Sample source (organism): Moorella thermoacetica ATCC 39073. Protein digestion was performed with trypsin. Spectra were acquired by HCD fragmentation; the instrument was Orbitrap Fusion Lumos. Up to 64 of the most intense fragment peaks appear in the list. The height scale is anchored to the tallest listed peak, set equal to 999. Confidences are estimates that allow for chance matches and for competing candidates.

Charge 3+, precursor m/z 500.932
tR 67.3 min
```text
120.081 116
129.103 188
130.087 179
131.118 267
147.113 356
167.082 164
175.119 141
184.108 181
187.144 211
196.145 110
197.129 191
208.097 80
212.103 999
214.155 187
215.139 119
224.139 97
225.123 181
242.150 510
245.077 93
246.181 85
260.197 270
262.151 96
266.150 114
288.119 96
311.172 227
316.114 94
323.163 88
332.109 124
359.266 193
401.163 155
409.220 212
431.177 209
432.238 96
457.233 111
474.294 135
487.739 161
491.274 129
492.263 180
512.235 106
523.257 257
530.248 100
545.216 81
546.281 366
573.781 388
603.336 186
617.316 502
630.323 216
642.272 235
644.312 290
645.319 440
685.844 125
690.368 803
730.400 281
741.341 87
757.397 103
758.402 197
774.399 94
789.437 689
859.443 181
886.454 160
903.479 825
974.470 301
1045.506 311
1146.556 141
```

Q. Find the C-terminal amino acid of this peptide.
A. R (arginine).

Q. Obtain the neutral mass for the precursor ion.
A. Neutral mass = 3 × (m/z − 1.00728) = 1499.774 Da.

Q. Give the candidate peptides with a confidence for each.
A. LQLTADELAHFSR [0.99]

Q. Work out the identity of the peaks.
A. imm. F 120.081 | y1 175.119 | a2 214.155 | b2-H2O 224.139 | b2-NH3 225.123 | b2 242.150 | y2 262.151 | internal-TAD 288.119 | internal-ADE 316.114 | y3 409.220 | y8(2+) 487.739 | y9(2+) 523.257 | y4 546.281 | y10(2+) 573.781 | y5 617.316 | y11(2+) 630.323 | y12-NH3(2+) 685.844 | y6 730.400 | y7 859.443 | y8 974.470 | y9 1045.506 | y10 1146.556

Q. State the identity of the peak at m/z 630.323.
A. The peak at m/z 630.323 is assigned to y11(2+), which represents the last 11 residues (LTADELAHFSR), charge 2+.

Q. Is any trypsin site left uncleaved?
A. There are none.